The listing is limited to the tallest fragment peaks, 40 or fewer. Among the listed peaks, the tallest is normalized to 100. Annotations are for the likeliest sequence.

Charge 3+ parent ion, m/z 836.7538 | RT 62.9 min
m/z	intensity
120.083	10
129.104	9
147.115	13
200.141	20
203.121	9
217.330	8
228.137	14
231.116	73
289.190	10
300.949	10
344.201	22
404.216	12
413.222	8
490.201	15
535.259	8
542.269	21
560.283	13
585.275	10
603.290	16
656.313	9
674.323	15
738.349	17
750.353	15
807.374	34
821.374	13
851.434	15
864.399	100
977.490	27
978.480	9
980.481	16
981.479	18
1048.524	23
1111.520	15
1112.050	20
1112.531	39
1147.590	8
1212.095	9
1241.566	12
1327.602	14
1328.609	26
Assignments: [(147.115, "y1 +K"), (289.190, "y3 +AA"), (404.216, "y4 +D"), (535.259, "y5 +M"), (750.353, "y8 +GSA"), (807.374, "y9 +G"), (864.399, "y10 +G"), (977.490, "y11 +L"), (1048.524, "y12 +A"), (1147.590, "y13 +V"), (490.201, "b5"), (603.290, "b6 +L"), (674.323, "b7 +A"), (129.104, "y1-H2O"), (200.141, "y2-H2O"), (585.275, "b6-H2O"), (656.313, "b7-H2O"), (228.137, "internal LGG"), (120.083, "immonium F")]
Candidate: GTEAMLAFNPDTIVALGGGSAMDAAK
Estimated confidence: 99%
Mods: none; Error: +14.3 ppm; Matched intensity: 49%; Bonds covered: 13 of 25; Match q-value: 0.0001; Taxon: Carnobacterium maltaromaticum; Observed mass: 2507.240 Da

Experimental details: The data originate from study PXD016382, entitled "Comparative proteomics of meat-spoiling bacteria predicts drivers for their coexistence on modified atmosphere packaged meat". Conditions of this sample: material: bacterial cells; medium: meat simulation medium; time: exponential growth phase. Digestion: trypsin. Spectra were acquired by HCD fragmentation; the instrument was Q Exactive HF-X.